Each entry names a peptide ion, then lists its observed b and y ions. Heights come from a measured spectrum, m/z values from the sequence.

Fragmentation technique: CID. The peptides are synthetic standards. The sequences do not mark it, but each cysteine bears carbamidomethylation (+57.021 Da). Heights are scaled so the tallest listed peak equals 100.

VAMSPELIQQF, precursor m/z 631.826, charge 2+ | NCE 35
294.145; 27 (y2)
302.153; 6 (b3)
389.185; 8 (b4)
422.203; 30 (y3)
486.238; 16 (b5)
535.287; 48 (y4)
615.281; 100 (b6)
648.372; 4 (y5)
728.365; 10 (b7)
777.414; 5 (y6)
841.449; 31 (b8)
874.467; 5 (y7)
961.499; 2 (y8)
969.507; 47 (b9)
1092.539; 1 (y9)
1097.566; 25 (b10)
1163.577; 3 (y10)

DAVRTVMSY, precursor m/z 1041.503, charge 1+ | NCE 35
400.154; 1 (y3)
442.241; 4 (b4)
499.222; 1 (y4)
543.289; 2 (b5)
600.270; 1 (y5)
642.357; 2 (b6)
756.371; 5 (y6)
773.397; 3 (b7)
855.439; 3 (y7)
860.429; 13 (b8)
926.476; 100 (y8)

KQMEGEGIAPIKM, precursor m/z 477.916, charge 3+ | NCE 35
150.058; 12 (y1)
196.122; 1 (y3++)
244.649; 16 (y4++)
257.161; 1 (b2)
259.126; 1 (b4++)
278.153; 8 (y2)
280.167; 35 (y5++)
287.636; 1 (b5++)
336.709; 3 (y6++)
352.158; 4 (b6++)
365.220; 12 (y7++)
380.668; 7 (b7++)
388.201; 6 (b3)
391.237; 6 (y3)
437.210; 71 (b8++)
472.729; 1 (b9++)
488.290; 100 (y4)
517.244; 4 (b4)
521.255; 4 (b10++)
522.773; 3 (y10++)
559.327; 66 (y5)
574.265; 3 (b5)
577.797; 14 (b11++)
588.294; 9 (y11++)
652.323; 7 (y12++)
672.411; 5 (y6)
703.308; 8 (b6)
729.433; 4 (y7)
760.329; 12 (b7)
858.475; 1 (y8)
873.413; 19 (b8)
944.451; 7 (b9)
1154.587; 2 (b11)

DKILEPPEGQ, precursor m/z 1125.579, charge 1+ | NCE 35
333.140; 1 (y3)
357.213; 1 (b3)
430.193; 4 (y4)
470.297; 1 (b4)
527.246; 100 (y5)
599.340; 3 (b5)
656.289; 3 (y6)
696.393; 2 (b6)
769.373; 2 (y7)
793.445; 1 (b7)
882.457; 2 (y8)
922.488; 11 (b8)
979.509; 10 (b9)
1010.552; 5 (y9)

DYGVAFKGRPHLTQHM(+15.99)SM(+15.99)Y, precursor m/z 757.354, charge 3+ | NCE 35
279.098; 18 (b2)
329.117; 5 (y2)
336.119; 23 (b3)
391.198; 2 (b7++)
416.149; 8 (y3)
435.187; 14 (b4)
465.178; 3 (y7++)
497.759; 10 (b9++)
506.225; 10 (b5)
546.285; 6 (b10++)
563.184; 14 (y4)
590.250; 3 (y9++)
614.815; 17 (b11++)
638.776; 12 (y10++)
653.293; 31 (b6)
671.357; 21 (b12++)
700.243; 52 (y5)
716.827; 24 (y11++)
745.337; 96 (y12++)
781.388; 6 (b7)
785.910; 11 (b14++)
809.385; 18 (y13++)
828.302; 12 (y6)
838.409; 3 (b8)
854.439; 63 (b15++)
882.919; 49 (y14++)
918.438; 100 (y15++)
927.957; 51 (b16++)
929.349; 16 (y7)
994.510; 4 (b9)
996.483; 40 (y17++)
1042.433; 10 (y8)
1044.991; 15 (b18++)
1078.014; 5 (y18++)
1091.563; 1 (b10)
1228.622; 3 (b11)
1276.545; 3 (y10)
1341.706; 1 (b12)
1442.754; 1 (b13)
1570.812; 1 (b14)

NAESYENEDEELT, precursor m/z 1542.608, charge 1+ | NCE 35
491.235; 1 (y4)
565.225; 1 (b5)
606.262; 1 (y5)
694.268; 3 (b6)
735.304; 2 (y6)
808.311; 4 (b7)
849.347; 6 (y7)
937.353; 14 (b8)
978.390; 10 (y8)
1052.380; 15 (b9)
1141.453; 3 (y9)
1181.423; 18 (b10)
1228.485; 6 (y10)
1310.465; 56 (b11)
1357.528; 3 (y11)
1423.550; 100 (b12)
1428.565; 2 (y12)

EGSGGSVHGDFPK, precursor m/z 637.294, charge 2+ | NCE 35
187.071; 1 (b2)
244.166; 34 (y2)
274.103; 1 (b3)
331.125; 3 (b4)
388.146; 1 (b5)
391.234; 88 (y3)
400.208; 7 (y7++)
442.181; 2 (b10++)
472.235; 9 (y9++)
475.178; 2 (b6)
500.746; 24 (y10++)
506.261; 8 (y4)
515.715; 3 (b11++)
544.262; 60 (y11++)
563.282; 78 (y5)
564.241; 30 (b12++)
572.773; 69 (y12++)
574.247; 8 (b7)
700.341; 100 (y6)
711.306; 37 (b8)
768.327; 4 (b9)
799.410; 20 (y7)
883.354; 73 (b10)
886.442; 16 (y8)
943.463; 12 (y9)
1000.485; 12 (y10)
1030.422; 50 (b11)
1087.517; 2 (y11)
1127.475; 3 (b12)
1144.538; 1 (y12)

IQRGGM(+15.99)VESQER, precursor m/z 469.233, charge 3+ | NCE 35
175.119; 6 (y1)
216.614; 2 (y3++)
228.140; 2 (b4++)
242.150; 8 (b2)
256.651; 1 (b5++)
260.130; 3 (y4++)
304.162; 8 (y2)
324.651; 3 (y5++)
330.168; 22 (b6++)
374.185; 9 (y6++)
379.703; 28 (b7++)
398.251; 14 (b3)
432.220; 15 (y3)
444.224; 54 (b8++)
455.272; 3 (b4)
476.214; 4 (y8++)
487.740; 6 (b9++)
504.724; 2 (y9++)
512.294; 5 (b5)
519.252; 100 (y4)
551.769; 2 (b10++)
582.775; 63 (y10++)
616.290; 7 (b11++)
646.804; 78 (y11++)
648.295; 65 (y5)
659.329; 19 (b6)
747.363; 19 (y6)
758.398; 11 (b7)
887.440; 2 (b8)
894.399; 1 (y7)
951.420; 1 (y8)
974.472; 1 (b9)
1008.441; 1 (y9)
1102.531; 1 (b10)

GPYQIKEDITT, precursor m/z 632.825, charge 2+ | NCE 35
221.113; 16 (y2)
318.145; 7 (b3)
334.197; 1 (y3)
344.195; 1 (b6++)
353.685; 1 (y6++)
408.716; 1 (b7++)
410.227; 1 (y7++)
446.203; 16 (b4)
449.224; 1 (y4)
466.230; 4 (b8++)
474.256; 1 (y8++)
522.772; 9 (b9++)
555.787; 13 (y9++)
559.287; 73 (b5)
573.295; 65 (b10++)
578.267; 2 (y5)
604.314; 2 (y10++)
687.382; 6 (b6)
706.362; 34 (y6)
816.425; 6 (b7)
819.446; 23 (y7)
931.452; 14 (b8)
947.504; 12 (y8)
1044.536; 100 (b9)
1110.568; 5 (y9)
1145.584; 13 (b10)
1207.620; 1 (y10)

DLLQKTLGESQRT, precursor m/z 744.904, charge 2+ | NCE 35
229.118; 7 (b2)
276.167; 3 (y2)
339.164; 2 (y6++)
342.202; 6 (b3)
350.205; 1 (b6++)
404.225; 5 (y3)
435.258; 1 (b8++)
446.230; 2 (y8++)
470.261; 10 (b4)
491.257; 28 (y4)
510.278; 7 (y9++)
543.295; 2 (b10++)
574.307; 13 (y10++)
598.356; 9 (b5)
607.325; 4 (b11++)
620.300; 15 (y5)
630.849; 37 (y11++)
677.321; 76 (y6)
685.375; 60 (b12++)
687.391; 100 (y12++)
699.404; 28 (b6)
790.405; 41 (y7)
812.488; 14 (b7)
869.509; 5 (b8)
891.453; 97 (y8)
998.552; 13 (b9)
1019.548; 53 (y9)
1085.584; 2 (b10)
1147.607; 16 (y10)
1213.642; 2 (b11)
1260.691; 1 (y11)
1369.743; 1 (b12)